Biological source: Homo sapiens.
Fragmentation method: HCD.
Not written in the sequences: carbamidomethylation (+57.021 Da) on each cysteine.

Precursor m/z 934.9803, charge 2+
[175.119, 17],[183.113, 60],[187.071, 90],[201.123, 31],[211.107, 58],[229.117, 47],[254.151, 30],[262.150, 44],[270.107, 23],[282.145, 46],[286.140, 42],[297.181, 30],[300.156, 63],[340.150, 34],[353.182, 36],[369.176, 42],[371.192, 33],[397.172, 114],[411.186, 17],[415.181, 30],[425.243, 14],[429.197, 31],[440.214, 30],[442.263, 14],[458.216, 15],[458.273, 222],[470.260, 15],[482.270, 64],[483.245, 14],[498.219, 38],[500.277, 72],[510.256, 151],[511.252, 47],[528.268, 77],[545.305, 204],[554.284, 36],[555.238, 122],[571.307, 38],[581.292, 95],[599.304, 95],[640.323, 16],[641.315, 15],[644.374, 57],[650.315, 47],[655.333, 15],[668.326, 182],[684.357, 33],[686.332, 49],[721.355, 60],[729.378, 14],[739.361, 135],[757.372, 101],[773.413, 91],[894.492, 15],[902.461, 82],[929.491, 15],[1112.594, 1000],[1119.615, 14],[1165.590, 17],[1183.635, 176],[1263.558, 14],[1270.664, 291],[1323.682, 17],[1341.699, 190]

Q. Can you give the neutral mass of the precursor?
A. 1867.946 Da, found by subtracting 1.00728 from the m/z and multiplying the difference by 2.

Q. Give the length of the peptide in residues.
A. Residues: 18.

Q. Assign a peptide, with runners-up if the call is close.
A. EVEGLASAPIEEVSPVSR
Confidence: firm, 99%

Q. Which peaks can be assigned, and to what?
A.
y1	175.119
y2	262.150
y4	458.273
y5	545.305
y6	644.374
y7	773.413
y8	902.461
y10	1112.594
y11	1183.635
y12	1270.664
y13	1341.699
b2	229.117
b4	415.181
b5	528.268
b6	599.304
b7	686.332
b8	757.372
y13-H2O	1323.682
b2-H2O	211.107
b3-H2O	340.150
b4-H2O	397.172
b5-H2O	510.256
b6-H2O	581.292
b7-H2O	668.326
b8-H2O	739.361
a2	201.123
a6	571.307
a8	729.378
internal EG	187.071
internal EGL-H2O	282.145
internal VEG	286.140
internal EGL	300.156
internal EGLA	371.192
internal PIEEVS	655.333

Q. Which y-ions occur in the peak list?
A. y1, y2, y4, y5, y6, y7, y8, y10, y11, y12 and y13.

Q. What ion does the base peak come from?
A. Peak m/z 1112.594 -> y10: the last 10 residues (PIEEVSPVSR), charge 1+.